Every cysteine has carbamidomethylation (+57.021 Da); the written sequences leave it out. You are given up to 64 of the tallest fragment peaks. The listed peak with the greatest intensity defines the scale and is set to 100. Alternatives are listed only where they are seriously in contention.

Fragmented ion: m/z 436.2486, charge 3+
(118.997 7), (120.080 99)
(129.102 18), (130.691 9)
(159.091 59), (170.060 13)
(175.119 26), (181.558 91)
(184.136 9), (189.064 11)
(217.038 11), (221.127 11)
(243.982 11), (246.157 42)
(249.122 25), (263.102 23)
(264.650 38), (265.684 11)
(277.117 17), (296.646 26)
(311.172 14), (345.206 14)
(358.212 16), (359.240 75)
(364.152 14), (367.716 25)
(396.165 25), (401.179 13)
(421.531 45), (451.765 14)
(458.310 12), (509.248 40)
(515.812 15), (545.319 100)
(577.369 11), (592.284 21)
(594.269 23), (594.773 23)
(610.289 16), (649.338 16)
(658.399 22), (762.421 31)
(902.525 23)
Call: FEKPFLWLAR (very high)
Chemical formula: C66H95N15O13
Precursor error: +0.5 ppm
Explained intensity: 53%
Backbone bonds with an ion: 7 of 9
Protein: GTP-binding nuclear protein Ran (Ran, P62827)
Protein's organism: Mus musculus
Measured neutral mass: 1305.724 Da
Cleavage: one end was not made by the enzyme
Order taken from the database: F1-E2, P4-F5
Fragment ions:
(118.997 7) (?), (120.080 99) (F immonium)
(129.102 18) (?), (130.691 9) (?)
(159.091 59) (W immonium), (170.060 13) (?)
(175.119 26) (y1), (181.558 91) (?)
(184.136 9) (?), (189.064 11) (?)
(217.038 11) (?), (221.127 11) (?)
(243.982 11) (?), (246.157 42) (y2)
(249.122 25) (a2), (263.102 23) (?)
(264.650 38) (y4-NH3++), (265.684 11) (?)
(277.117 17) (b2), (296.646 26) (?)
(311.172 14) (?), (345.206 14) (?)
(358.212 16) (internal PFL), (359.240 75) (y3)
(364.152 14) (?), (367.716 25) (?)
(396.165 25) (?), (401.179 13) (?)
(421.531 45) (?), (451.765 14) (y7++)
(458.310 12) (?), (509.248 40) (?)
(515.812 15) (y8++), (545.319 100) (y4)
(577.369 11) (?), (592.284 21) (?)
(594.269 23) (?), (594.773 23) (?)
(610.289 16) (?), (649.338 16) (b5)
(658.399 22) (y5), (762.421 31) (b6)
(902.525 23) (y7)

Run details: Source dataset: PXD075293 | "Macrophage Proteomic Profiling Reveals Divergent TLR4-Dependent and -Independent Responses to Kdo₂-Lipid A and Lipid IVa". Taxon: Mus musculus. Protein cleavage by trypsin. Fragmentation: HCD; instrument: LTQ Orbitrap Elite.